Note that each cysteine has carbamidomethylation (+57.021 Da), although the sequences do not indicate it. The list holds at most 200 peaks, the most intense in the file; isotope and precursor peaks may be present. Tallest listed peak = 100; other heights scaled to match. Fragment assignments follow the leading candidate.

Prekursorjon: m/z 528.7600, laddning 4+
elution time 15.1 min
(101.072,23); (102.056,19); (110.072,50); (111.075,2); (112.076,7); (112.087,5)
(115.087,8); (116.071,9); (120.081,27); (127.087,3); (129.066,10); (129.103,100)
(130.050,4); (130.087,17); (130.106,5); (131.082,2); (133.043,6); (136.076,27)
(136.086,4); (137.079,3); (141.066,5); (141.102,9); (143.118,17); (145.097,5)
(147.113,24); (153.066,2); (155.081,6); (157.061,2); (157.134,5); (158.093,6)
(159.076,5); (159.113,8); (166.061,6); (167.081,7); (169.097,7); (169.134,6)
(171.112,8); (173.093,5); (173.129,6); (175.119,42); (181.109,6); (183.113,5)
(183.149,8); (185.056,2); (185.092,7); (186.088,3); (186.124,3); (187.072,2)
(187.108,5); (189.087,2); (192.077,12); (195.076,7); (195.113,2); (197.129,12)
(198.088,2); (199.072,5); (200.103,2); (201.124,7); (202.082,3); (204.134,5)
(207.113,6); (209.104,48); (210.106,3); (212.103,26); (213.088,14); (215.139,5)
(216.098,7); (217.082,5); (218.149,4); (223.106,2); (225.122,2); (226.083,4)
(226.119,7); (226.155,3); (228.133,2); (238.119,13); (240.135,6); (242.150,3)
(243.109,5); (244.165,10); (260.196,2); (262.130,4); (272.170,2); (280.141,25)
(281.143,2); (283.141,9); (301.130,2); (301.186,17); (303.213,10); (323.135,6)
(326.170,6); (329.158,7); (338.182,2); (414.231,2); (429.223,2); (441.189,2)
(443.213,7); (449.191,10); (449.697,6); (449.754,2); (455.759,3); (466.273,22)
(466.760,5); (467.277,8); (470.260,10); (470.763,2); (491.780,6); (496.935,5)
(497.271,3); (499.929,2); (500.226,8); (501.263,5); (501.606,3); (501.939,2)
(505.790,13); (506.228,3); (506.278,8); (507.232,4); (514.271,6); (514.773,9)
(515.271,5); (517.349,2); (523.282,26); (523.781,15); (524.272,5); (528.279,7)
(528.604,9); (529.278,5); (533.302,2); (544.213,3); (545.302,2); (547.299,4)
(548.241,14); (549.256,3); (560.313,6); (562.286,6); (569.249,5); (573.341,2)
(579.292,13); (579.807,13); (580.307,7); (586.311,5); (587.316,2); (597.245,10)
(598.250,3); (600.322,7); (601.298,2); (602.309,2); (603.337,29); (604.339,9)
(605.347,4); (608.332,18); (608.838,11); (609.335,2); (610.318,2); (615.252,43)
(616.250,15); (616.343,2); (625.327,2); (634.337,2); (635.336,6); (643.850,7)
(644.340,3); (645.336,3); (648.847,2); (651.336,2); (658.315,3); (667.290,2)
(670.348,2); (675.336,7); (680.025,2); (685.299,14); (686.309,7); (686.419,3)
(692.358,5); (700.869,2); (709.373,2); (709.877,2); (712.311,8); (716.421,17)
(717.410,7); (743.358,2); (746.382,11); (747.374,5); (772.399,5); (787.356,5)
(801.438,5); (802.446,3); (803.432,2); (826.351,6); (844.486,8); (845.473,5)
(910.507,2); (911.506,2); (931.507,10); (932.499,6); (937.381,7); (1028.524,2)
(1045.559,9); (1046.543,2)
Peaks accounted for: 175.119 y1 +R; 303.213 y2 +K; 466.273 y3 +Y; 603.337 y4 +H; 716.421 y5 +L; 844.486 y6 +Q; 931.507 y7 +S; 1045.559 y8 +N; 523.282 y8^2+; 608.332 y10^2+ +GL; 643.850 y11^2+ +A; 700.869 y12^2+ +N; 499.929 y13^3+ +P; 209.104 b2 +AH; 280.141 b3 +A; 500.226 b5 +YG; 615.252 b6 +D; 712.311 b7 +P; 826.351 b8 +N; 449.191 b9^2+ +A; 158.093 y1-17; 586.311 y4-17; 414.231 y6-17^2+; 1028.524 y8-17; 514.271 y8-18^2+; 514.773 y8-17^2+; 635.336 y11-17^2+; 692.358 y12-17^2+; 262.130 b3-18; 597.245 b6-18; 937.381 b10-17; 181.109 a2; 524.272 precursor-18^4+; 242.150 int AGL; 243.109 int NAG; 283.141 int PNA; 429.223 int HYK; 101.072 immonium Q; 110.072 immonium H; 112.087 immonium R-17; 136.076 immonium Y; 111.075 immonium H M+1; 137.079 immonium Y M+1; 210.106 b2 M+1; 281.143 b3 M+1; 467.277 y3 M+1; 515.271 y8-17^2+ M+1; 523.781 y8^2+ M+1; 587.316 y4-17 M+1; 598.250 b6-18 M+1; 604.339 y4 M+1; 605.347 y4 M+2; 608.838 y10^2+ M+1; 609.335 y10^2+ M+2; 616.250 b6 M+1
Rank 1: AHAYGDPNAGLNSQLHYKR
How sure: 90%
Close rivals: n/a
Monoisotopic mass: 2111.0297 Da
Intensity explained: 40%
Bond coverage: 15 of 18
Neutral mass: 2111.011 Da

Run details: organism=Homo sapiens. Experimental condition: material: peripheral blood mononuclear cells; treatment: untreated control; extract: nuclear proteins; method: Q Exactive LC-MS/MS. Enzyme used for proteolysis: trypsin. The fragments were produced by HCD.